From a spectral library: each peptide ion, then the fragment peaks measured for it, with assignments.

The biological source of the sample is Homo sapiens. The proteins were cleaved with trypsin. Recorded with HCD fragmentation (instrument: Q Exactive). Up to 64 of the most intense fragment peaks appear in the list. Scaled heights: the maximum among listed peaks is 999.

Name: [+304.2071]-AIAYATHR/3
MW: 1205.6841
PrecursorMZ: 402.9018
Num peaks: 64
101.071 34
110.072 225 immonium H
112.087 45 immonium R-NH3
115.087 19
116.071 27
119.049 72
136.076 999 immonium Y
155.093 24
156.077 21
156.593 38 y2 2+
157.108 22 y1-H2O
158.092 81 y1-NH3
175.119 430 y1
190.053 19
195.088 24
199.180 143
207.113 110 int. AY-CO
211.119 20 int. TH-CO
222.087 19
226.163 36
227.175 20
230.170 29
235.108 36 int. AY
239.114 79 int. TH
252.146 75
272.135 22
277.141 27
278.124 33
281.188 61
281.679 48
288.203 41
292.140 21 int. ATH-H2O
295.151 81 y2-NH3
304.230 20
305.214 159 cleaved tag
310.151 19 int. ATH
312.178 99 y2
348.256 210 a1
353.193 20
375.248 45
376.251 939 b1
396.199 51 y3-NH3
413.225 220 y3
440.236 24
449.226 19
451.320 169
461.340 109 a2
466.252 63 y4-H2O
467.234 35 y4-NH3
484.262 351 y4
489.335 541 b2
517.367 24
532.378 34 a3
560.373 379 b3
562.351 61
579.378 82
629.315 25 y5-H2O
630.298 22 y5-NH3
644.386 49
647.326 193 y5
648.392 55
650.405 74
718.363 73 y6
723.433 34 b4
Posterior probability: 0.99

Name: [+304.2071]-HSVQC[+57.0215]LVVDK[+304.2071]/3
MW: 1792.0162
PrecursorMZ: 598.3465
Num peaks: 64
101.071 321 immonium Q
110.072 290 immonium H
120.081 76
136.076 77
146.092 124
159.092 85
159.113 66 int. SV-CO
171.149 68
175.119 100
185.165 55
187.108 66 int. SV
198.087 98
207.643 141
221.640 268 b1 2+
230.170 234
232.177 67
233.180 232
246.127 175 int. C[+57.0215]L-CO
251.159 154
256.151 317 b2-H2O 2+
261.102 55 int. QC[+57.0215]-CO
265.156 547 b2 2+
272.070 80
274.122 91 int. C[+57.0215]L
289.096 119 int. QC[+57.0215]
291.687 158
300.693 357
305.214 293 cleaved tag
305.685 225 b3-H2O 2+
314.690 216 b3 2+
323.203 150
364.722 187
369.715 112 b4-H2O 2+
378.720 999 b4 2+
387.233 163
388.288 138
391.235 83
413.231 649
414.278 143 a1
436.224 73
442.273 535 b1
444.738 349
450.222 80 b5-NH3 2+
451.320 737 y1
458.735 500 b5 2+
469.772 69
479.295 69
501.311 63 a2
511.295 220 b2-H2O
515.278 75 b6 2+
529.305 612 b2
566.347 745 y2
582.368 57
600.379 145 a3
610.364 226 b3-H2O
628.374 713 b3
665.416 678 y3
728.436 56 a4
756.432 364 b4
764.484 285 y4
825.454 82
877.568 54 y5
916.464 64 b5
1036.606 55
Posterior probability: 0.99

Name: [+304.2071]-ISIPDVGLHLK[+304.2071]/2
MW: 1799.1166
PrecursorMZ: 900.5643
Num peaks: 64
110.071 293 immonium H
162.091 40
175.119 40
213.087 58 int. PD
223.155 46 int. LH-CO
230.170 230
232.177 64
233.180 93
251.150 69 int. LH
297.159 58
304.230 39
305.214 376 cleaved tag
308.171 75 int. GLH
312.154 50 int. PDV
369.177 48 int. PDVG
388.288 85
390.303 324 a1
407.240 49 int. VGLH
418.298 648 b1
451.320 715 y1
454.266 68
477.334 47 a2
482.261 74 int. PDVGL
487.319 206 b2-H2O
504.325 56
505.330 999 b2
520.324 45
564.403 513 y2
572.408 50
590.419 250 a3
591.325 124
591.861 42 y8 2+
600.403 265 b3-H2O
618.414 593 b3
619.319 215 int. PDVGLH
701.462 575 y3
704.408 64
732.403 141
814.550 94 y4
830.493 275 b5
871.567 276 y5
929.559 95 b6
953.549 36
970.636 341 y6
986.583 151 b7
1022.582 59
1025.587 34
1026.595 70
1071.678 36 a8
1085.659 41 y7
1099.668 152 b8
1164.705 42 y8-H2O
1182.716 605 y8
1208.731 46 a9
1236.729 125 b9
1295.795 34 y9
1349.806 43 b10
1382.831 133 y10
1570.964 42
1638.998 70
1639.995 128
1643.006 102
1644.010 139
1645.012 156
Posterior probability: 0.99